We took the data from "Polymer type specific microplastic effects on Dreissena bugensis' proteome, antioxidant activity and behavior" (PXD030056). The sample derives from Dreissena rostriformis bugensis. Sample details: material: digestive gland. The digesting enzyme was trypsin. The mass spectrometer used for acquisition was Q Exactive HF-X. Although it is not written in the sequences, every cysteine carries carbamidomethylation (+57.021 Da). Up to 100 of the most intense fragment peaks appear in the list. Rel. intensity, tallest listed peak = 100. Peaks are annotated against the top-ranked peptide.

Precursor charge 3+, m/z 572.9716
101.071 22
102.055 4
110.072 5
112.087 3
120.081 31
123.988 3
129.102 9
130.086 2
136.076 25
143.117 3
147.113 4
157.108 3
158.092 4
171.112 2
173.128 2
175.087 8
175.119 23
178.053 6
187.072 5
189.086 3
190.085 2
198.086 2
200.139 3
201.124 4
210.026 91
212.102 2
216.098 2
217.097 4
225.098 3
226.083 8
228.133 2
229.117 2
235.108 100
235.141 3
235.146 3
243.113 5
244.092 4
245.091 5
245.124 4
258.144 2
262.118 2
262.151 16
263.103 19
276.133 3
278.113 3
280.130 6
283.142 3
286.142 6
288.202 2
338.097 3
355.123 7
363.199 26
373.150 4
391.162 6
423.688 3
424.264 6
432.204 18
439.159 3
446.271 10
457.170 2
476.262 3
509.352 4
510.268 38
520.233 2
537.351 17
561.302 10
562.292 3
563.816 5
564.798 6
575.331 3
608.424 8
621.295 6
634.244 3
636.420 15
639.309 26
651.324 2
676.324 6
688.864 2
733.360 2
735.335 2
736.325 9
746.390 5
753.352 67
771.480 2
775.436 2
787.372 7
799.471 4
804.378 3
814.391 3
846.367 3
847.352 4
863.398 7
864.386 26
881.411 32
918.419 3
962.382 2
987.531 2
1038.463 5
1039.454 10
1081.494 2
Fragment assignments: immonium Y = 136.076, y_1 = 175.119, immonium Q = 101.071, b_5 = 537.351, b_6 = 636.420, y_5 = 561.302, y_4 = 446.271, a_6 = 608.424, y_7-NH3 = 787.372, b_4 = 424.264, y_6 = 676.324, y_1-NH3 = 158.092, a_5 = 509.352, b_7 = 799.471, y_7 = 804.378, immonium R-NH3 = 112.087, y_8 = 918.419, y_1-H2O = 157.108, a_7 = 771.480, y_9 = 1081.494
Likeliest peptide: RGPLIVYNQDN[+0.9840]GLTR
Confidence: fairly confident, 90%
Competing matches: n/a
PTMs: deamidation on N11
Monoisotopic mass: 1715.8955 Da
Precursor mass error: -1.5 ppm
Share of listed intensity explained: 19%
Backbone bonds with an ion: 9 of 14
Protein: Large ribosomal subunit protein uL4 C-terminal domain-containing protein (DPMN_106586, A0A9D4QJX5)
Residues: 203-217
Stretches of unproven order: R1-L4, G12-T14